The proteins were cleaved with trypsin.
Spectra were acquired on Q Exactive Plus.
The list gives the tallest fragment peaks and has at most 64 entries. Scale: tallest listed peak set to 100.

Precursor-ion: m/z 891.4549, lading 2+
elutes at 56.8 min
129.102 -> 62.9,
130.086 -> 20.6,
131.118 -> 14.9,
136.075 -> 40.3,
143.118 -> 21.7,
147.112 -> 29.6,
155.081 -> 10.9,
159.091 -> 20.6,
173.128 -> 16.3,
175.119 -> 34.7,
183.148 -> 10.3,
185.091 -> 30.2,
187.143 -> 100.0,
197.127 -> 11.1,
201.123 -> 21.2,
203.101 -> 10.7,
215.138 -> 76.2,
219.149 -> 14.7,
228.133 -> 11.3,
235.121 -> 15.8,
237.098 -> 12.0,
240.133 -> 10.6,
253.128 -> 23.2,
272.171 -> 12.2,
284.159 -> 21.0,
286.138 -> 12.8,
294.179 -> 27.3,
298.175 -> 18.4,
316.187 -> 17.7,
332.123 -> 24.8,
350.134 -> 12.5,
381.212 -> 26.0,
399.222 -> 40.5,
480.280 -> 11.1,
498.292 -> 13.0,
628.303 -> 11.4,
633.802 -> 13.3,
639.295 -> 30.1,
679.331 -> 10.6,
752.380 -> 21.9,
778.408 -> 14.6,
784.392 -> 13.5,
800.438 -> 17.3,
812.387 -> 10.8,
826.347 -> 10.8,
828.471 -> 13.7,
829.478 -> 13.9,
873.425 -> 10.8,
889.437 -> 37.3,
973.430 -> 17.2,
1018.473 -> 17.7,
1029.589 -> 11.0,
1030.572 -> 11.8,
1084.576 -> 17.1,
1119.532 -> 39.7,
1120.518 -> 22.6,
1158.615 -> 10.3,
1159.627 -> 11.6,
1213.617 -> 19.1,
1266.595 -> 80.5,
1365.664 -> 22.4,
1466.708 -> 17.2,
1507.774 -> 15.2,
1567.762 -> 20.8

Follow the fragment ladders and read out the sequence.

Precursor record: m/z 891.4549 | charge 2+ | neutral mass 1780.895 Da.

y series read C-terminus first; origin at water plus a proton (19.018):
y1 147.112: +128.094 = K
y2 294.179: +147.067 = F
y 639.295: +345.116 = a gap of unknown composition
y 752.380: +113.085 = L/I
y 889.437: +137.057 = H
y 1018.473: +129.036 = E
y 1119.532: +101.059 = T
y 1266.595: +147.063 = F
y 1365.664: +99.069 = V
y 1466.708: +101.044 = T
y 1567.762: +101.054 = T
From the last y ion to the whole peptide (MH+): 214.14 = tentatively L/I + T, order unknown

Take a proton (1.007) as the start and read the b series from the N-terminus:
b2 215.138: +214.131 = tentatively L/I + T, order unknown
b3 316.187: +101.049 = T

The steps fix (214.131 Da)TTVFTEHL(345.116 Da)FK, where a mass stands for residues that they leave open. Each L may be isoleucine.

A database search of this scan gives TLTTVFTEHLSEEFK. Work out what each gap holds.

TL accounts for the 214.131 gap (calc. 214.132).
SEE accounts for the 345.116 gap (calc. 345.117).
The whole peptide comes to 1780.888 Da, against 1780.895 measured.

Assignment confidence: secure
Peak annotations:
147.11 → y_1
294.18 → y_2
639.30 → y_5
752.38 → y_6
889.44 → y_7
1018.47 → y_8
1119.53 → y_9
1266.60 → y_10
633.80 → y_10++
1365.66 → y_11
1466.71 → y_12
1567.76 → y_13
215.14 → b_2
316.19 → b_3
129.10 → y_1-H2O
130.09 → y_1-NH3
197.13 → b_2-H2O
298.18 → b_3-H2O
399.22 → b_4-H2O
498.29 → b_5-H2O
187.14 → a_2
173.13 → int TV-CO
185.09 → int TT-H2O
201.12 → int TV
203.10 → int TT